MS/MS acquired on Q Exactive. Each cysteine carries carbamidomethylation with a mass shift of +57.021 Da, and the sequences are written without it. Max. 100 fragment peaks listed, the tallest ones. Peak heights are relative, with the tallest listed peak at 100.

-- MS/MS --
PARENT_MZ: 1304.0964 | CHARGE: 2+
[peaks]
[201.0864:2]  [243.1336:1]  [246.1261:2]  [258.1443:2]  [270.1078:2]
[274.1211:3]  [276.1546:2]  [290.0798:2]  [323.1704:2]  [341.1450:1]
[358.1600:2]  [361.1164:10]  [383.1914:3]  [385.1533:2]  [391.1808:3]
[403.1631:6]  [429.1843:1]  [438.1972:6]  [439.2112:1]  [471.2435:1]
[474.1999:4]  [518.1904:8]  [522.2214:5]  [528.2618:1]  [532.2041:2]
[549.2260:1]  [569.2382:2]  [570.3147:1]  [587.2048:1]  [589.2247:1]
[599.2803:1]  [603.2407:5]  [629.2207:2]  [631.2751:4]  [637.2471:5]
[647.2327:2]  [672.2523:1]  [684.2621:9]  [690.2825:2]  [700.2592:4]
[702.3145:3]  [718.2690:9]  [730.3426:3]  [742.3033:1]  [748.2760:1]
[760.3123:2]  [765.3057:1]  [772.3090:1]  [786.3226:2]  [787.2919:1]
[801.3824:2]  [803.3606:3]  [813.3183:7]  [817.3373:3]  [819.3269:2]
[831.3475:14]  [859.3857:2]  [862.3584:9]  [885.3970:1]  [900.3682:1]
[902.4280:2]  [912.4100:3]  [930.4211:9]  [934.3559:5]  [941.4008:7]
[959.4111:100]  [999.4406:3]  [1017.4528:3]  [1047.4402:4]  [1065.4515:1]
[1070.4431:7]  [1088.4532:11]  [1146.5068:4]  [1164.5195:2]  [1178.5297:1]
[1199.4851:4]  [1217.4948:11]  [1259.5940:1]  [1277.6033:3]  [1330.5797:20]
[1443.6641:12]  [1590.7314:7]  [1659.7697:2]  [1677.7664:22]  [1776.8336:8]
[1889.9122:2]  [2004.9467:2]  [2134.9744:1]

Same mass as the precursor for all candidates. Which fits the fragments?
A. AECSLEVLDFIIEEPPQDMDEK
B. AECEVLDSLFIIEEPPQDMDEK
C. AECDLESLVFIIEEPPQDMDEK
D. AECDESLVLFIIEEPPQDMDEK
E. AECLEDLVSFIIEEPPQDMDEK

Answer: E
Ion types: b and y; matched: 19 for A, 20 for B, 20 for C, 17 for D and 26 for E.

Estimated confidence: secure
Fragment ions: y2 276.1546 | y3 391.1808 | y4 522.2214 | y5 637.2471 | y6 765.3057 | y7 862.3584 | y8 959.4111 | y9 1088.4532 | y10 1217.4948 | y11 1330.5797 | y12 1443.6641 | y13 1590.7314 | y14 1677.7664 | y15 1776.8336 | y16 1889.9122 | y17 2004.9467 | b2 201.0864 | b3 361.1164 | b4 474.1999 | b5 603.2407 | b6 718.2690 | b7 831.3475 | b8 930.4211 | b9 1017.4528 | b10 1164.5195 | b11 1277.6033 | y2-H2O 258.1443 | y6-NH3 748.2760 | y8-H2O 941.4008 | y9-H2O 1070.4431 | y10-H2O 1199.4851 | b6-H2O 700.2592 | b8-H2O 912.4100 | b9-H2O 999.4406 | b10-H2O 1146.5068 | b11-H2O 1259.5940 | a6 690.2825 | a7 803.3606 | a8 902.4280 | int(LE) 243.1336 | int(CL-CO) 246.1261 | int(CL) 274.1211 | int(EC) 290.0798 | int(PPQ) 323.1704 | int(PQD) 341.1450 | int(LED) 358.1600 | int(ECL-H2O) 385.1533 | int(ECL) 403.1631 | int(PPQD) 438.1972 | int(LEDL) 471.2435 | int(CLED) 518.1904 | int(ECLE) 532.2041 | int(PPQDM) 569.2382 | int(PQDMD) 587.2048 | int(PPQDMD) 684.2621